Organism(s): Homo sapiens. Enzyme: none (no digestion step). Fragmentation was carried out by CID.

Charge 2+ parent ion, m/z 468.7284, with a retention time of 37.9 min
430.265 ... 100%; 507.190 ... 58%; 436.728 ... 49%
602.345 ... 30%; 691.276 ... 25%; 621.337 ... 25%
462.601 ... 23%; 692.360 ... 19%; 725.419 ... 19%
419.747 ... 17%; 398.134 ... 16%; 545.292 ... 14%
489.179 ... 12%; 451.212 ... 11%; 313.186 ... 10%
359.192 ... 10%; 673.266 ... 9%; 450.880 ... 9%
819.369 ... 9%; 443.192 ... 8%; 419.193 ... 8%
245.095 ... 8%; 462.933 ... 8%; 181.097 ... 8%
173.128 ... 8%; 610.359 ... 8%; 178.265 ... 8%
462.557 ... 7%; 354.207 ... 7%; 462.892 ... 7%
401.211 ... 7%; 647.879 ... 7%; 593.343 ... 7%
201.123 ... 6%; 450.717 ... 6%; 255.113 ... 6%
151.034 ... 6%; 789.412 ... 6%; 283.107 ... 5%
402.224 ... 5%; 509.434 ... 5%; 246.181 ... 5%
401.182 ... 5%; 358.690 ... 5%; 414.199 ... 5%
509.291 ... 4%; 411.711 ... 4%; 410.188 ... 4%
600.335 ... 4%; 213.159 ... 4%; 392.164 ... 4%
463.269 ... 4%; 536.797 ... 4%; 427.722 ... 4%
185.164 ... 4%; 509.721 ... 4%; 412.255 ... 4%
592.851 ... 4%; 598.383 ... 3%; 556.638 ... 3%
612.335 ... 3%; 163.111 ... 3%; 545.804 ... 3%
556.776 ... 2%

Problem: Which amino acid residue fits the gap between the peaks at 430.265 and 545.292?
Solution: Observed 115.027, residue mass 115.027, matched to aspartate (D).

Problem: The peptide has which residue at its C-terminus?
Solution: V, valine.

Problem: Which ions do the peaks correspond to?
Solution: y2 +KV at 246.18, y4 +PS at 430.27, y5 +D at 545.29, y6 +F at 692.36, y7 +P at 789.41, b2 +M(+15.99)P at 245.10, b3 +F at 392.16, b4 +D at 507.19, b6 +PS at 691.28, b7 +K at 819.37, b7++ at 410.19, y4-H2O at 412.26, b2-CH4SO at 181.10, b4-CH4SO at 443.19, b4-H2O at 489.18, b6-H2O at 673.27, b7-H2O++ at 401.18, prec-CH4SO++ at 436.73, internal PSK at 313.19

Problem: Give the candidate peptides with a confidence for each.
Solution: M(+15.99)PFDPSKV
Confidence: firm, 99%

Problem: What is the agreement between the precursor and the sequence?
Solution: The m/z calculates to 468.7284, so the error is 0.0 ppm.

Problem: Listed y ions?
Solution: y2, y4, y5, y6 and y7.

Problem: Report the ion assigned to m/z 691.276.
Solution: The peak at m/z 691.276 is b6: the first 6 residues (MPFDPS), charge 1+.

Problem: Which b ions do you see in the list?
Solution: b2, b3, b4, b6 and b7.